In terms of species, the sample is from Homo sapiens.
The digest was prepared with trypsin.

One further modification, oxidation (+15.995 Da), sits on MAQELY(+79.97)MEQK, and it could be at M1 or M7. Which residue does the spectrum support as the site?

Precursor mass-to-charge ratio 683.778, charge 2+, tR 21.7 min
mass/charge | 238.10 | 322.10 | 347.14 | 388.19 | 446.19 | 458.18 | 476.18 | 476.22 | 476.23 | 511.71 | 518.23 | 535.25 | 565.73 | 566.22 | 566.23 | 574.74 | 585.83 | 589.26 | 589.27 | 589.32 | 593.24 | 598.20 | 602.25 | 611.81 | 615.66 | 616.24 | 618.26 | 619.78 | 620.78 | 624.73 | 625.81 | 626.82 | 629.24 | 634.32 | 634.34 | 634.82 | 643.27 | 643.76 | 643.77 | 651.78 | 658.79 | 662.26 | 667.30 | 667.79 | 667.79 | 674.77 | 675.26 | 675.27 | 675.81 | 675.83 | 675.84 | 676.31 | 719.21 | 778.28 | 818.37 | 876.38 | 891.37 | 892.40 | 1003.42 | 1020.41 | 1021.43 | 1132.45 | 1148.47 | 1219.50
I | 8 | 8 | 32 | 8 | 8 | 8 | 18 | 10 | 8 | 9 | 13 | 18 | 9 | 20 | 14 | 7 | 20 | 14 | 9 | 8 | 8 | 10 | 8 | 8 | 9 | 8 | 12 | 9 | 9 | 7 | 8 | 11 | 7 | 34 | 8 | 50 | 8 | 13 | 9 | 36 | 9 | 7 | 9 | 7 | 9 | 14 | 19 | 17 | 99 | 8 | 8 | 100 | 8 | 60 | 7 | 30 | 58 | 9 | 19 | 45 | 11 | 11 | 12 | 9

The site is M1, and the peptide is written M(+15.99)AQELY(+79.97)MEQK. Take y5 at 778.28, y6 at 891.37 and y7 at 1020.41: this evidence fits M1 and not M7.

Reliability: 0.99
Labelled peaks:
b3	347.14
y6++	446.19
b4	476.18
y4-NH3	518.23
y4	535.25
y8-H2O++	565.73
y8-NH3++	566.22
y8++	574.74
b5	589.26
parent-CH4SO++	651.78
parent-H2O++	674.77
parent-NH3++	675.26
parent-H2O++ isotope	675.27
y5	778.28
y6	891.37
y7	1020.41
y8	1148.47
y9	1219.50